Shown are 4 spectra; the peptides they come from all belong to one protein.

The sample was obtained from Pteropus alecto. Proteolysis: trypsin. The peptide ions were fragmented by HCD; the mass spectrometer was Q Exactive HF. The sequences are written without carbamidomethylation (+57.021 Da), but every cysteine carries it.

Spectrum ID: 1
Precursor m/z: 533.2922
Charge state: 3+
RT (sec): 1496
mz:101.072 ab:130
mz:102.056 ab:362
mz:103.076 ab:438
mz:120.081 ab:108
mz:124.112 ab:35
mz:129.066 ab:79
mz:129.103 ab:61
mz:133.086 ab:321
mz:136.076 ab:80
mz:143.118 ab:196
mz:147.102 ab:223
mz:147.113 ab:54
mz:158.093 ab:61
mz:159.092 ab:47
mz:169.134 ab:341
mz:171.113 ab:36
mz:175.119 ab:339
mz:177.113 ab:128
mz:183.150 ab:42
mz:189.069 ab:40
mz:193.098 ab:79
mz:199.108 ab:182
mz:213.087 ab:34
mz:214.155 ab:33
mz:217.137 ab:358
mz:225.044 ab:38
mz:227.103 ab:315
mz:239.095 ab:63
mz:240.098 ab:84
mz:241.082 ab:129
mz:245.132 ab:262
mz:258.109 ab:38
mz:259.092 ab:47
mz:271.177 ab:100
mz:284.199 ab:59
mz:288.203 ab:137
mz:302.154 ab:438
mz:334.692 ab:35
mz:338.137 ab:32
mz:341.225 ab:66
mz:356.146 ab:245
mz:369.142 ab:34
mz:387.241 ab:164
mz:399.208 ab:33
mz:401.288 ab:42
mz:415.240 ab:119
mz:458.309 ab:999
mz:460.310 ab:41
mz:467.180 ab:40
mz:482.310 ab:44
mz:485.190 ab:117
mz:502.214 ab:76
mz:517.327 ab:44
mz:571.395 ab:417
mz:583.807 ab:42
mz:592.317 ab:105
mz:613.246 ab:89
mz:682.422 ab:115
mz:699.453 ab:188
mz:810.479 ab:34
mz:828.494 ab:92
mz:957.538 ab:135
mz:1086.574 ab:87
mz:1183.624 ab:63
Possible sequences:
* IMGIPEEEQIGLLR	0.99
Ions assigned:
Imm-Q	101.072
Imm-E	102.056
internal GI-CO	143.118
y1-NH3	158.093
internal GI	171.113
y1	175.119
internal MG	189.069
internal PE-CO	199.108
a2	217.137
internal PE	227.103
internal EQ-H2O	240.098
internal EE-H2O	241.082
b2	245.132
internal EQ	258.109
internal EE	259.092
y2-NH3	271.177
internal IGL	284.199
y2	288.203
b3	302.154
internal PEE-H2O	338.137
internal PEE	356.146
a4	387.241
internal MGIP	399.208
y3	401.288
b4	415.240
y4	458.309
internal PEEE	485.190
y5	571.395
y10-NH3++	583.807
y10++	592.317
internal PEEEQ	613.246
y6-NH3	682.422
y6	699.453
y7-H2O	810.479
y7	828.494
y8	957.538
y9	1086.574
y10	1183.624

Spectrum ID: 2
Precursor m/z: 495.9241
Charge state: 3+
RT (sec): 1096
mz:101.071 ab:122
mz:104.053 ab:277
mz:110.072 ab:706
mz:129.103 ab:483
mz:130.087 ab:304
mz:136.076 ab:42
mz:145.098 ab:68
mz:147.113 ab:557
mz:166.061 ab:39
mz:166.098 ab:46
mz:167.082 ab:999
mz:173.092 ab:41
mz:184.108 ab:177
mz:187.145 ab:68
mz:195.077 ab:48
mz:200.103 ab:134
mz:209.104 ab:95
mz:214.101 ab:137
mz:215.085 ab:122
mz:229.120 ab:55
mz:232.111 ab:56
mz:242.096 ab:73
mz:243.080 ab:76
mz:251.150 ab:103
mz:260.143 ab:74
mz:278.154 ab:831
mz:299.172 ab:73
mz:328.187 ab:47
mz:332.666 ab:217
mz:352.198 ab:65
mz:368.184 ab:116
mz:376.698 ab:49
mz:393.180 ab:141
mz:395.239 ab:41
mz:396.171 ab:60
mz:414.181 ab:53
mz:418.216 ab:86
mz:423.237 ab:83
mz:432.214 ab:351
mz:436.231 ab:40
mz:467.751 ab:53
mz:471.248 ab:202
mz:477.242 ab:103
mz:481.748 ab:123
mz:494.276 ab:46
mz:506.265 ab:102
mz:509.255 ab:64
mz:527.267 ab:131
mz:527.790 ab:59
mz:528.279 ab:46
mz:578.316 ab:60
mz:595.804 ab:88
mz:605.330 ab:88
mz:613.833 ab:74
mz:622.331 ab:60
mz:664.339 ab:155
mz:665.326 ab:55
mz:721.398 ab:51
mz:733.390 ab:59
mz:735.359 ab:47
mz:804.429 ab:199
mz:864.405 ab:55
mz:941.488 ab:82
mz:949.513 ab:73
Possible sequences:
* QMATLHAQVIDMK	0.99
Ions assigned:
a1	101.071
Imm-M	104.053
Imm-H	110.072
y1-H2O	129.103
y1-NH3	130.087
internal AT-CO	145.098
y1	147.113
internal AT	173.092
internal AQ	200.103
internal HA	209.104
internal ID	229.120
a2	232.111
b2-H2O	242.096
b2-NH3	243.080
internal LH	251.150
y2-H2O	260.143
y2	278.154
internal AQV	299.172
internal VID	328.187
b6-H2O++	332.666
internal TLH	352.198
b7-H2O++	368.184
y3	393.180
b4-H2O	414.181
internal ATLH	423.237
b8-H2O++	432.214
internal HAQV	436.231
y8++	471.248
b9-H2O++	481.748
y4	506.265
b5-H2O	527.267
y9++	527.790
y10++	578.316
b11-H2O++	595.804
y5	605.330
y11++	613.833
y6	733.390
b7-H2O	735.359
y7	804.429
b8-NH3	864.405
y8	941.488

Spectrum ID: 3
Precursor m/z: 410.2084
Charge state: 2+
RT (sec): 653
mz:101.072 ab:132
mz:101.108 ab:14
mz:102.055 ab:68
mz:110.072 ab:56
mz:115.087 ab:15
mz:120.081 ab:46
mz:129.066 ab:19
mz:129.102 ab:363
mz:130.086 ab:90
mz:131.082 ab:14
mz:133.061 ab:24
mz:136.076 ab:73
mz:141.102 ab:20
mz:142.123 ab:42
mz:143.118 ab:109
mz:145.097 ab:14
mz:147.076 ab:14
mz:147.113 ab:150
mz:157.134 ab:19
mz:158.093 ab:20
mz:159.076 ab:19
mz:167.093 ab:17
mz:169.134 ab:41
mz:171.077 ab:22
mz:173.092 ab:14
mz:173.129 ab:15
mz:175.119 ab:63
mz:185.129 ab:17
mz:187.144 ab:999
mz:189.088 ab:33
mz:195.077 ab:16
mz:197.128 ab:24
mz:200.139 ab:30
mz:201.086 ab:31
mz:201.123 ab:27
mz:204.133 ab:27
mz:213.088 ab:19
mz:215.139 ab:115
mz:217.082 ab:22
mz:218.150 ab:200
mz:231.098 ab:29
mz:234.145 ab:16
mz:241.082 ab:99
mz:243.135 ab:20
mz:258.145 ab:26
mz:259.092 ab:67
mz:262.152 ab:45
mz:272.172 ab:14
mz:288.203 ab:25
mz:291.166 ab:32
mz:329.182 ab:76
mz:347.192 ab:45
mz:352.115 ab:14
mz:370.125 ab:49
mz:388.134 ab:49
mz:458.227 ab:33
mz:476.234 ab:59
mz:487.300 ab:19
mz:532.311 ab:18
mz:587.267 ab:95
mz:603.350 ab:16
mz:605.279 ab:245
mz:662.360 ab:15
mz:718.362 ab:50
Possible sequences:
* TLEEEAK	0.99
Ions assigned:
Imm-K	101.108
Imm-E	102.055
y1-H2O	129.102
y1-NH3	130.086
y1	147.113
internal EA-CO	173.092
a2	187.144
b2-H2O	197.128
y2-H2O	200.139
internal EA	201.086
y2-NH3	201.123
b2	215.139
y2	218.150
internal EE-CO	231.098
internal EE-H2O	241.082
internal LE	243.135
internal EE	259.092
y3-H2O	329.182
y3	347.192
internal EEE-H2O	370.125
internal EEE	388.134
y4-H2O	458.227
y4	476.234
y5-H2O	587.267
y5	605.279
y6	718.362

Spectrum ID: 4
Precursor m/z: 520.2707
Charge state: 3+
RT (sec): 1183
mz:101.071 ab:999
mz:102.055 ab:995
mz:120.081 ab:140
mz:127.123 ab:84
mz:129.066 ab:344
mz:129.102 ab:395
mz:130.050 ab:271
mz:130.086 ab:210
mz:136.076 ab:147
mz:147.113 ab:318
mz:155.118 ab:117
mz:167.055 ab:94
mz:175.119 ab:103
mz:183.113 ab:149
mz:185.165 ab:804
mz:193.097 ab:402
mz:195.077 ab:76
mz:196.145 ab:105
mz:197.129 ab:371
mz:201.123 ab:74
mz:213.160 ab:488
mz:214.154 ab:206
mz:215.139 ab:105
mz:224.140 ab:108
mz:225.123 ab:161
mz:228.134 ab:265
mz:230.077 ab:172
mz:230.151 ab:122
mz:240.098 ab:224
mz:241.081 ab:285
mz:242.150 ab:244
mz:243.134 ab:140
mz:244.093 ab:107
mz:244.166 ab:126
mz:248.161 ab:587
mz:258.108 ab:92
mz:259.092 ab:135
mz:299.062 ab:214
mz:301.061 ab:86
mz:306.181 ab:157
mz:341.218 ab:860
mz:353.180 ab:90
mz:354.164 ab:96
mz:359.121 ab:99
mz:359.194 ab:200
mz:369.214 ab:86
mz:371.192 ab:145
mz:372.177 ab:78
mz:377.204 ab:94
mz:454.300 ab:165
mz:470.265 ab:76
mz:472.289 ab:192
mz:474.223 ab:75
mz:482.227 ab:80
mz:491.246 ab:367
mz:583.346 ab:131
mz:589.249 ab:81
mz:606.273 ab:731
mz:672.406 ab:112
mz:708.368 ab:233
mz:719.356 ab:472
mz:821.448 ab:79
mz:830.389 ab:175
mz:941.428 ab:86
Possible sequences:
* IVQLEEQLDNETK	0.99
Ions assigned:
Imm-Q	101.071
Imm-E	102.055
y1-H2O	129.102
y1-NH3	130.086
y1	147.113
a2	185.165
b2	213.160
y2-H2O	230.151
y2	248.161
b3	341.218
internal QLE-H2O	353.180
internal LEE-H2O	354.164
internal DNE	359.121
y3-H2O	359.194
internal QLE	371.192
internal LEE	372.177
y3	377.204
b4	454.300
internal VQLE	470.265
y4-NH3	474.223
y4	491.246
b5	583.346
y5-NH3	589.249
y5	606.273
y6	719.356
y7-NH3	830.389

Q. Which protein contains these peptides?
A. Myosin-9 (PAL_GLEAN10015410, L5KG11).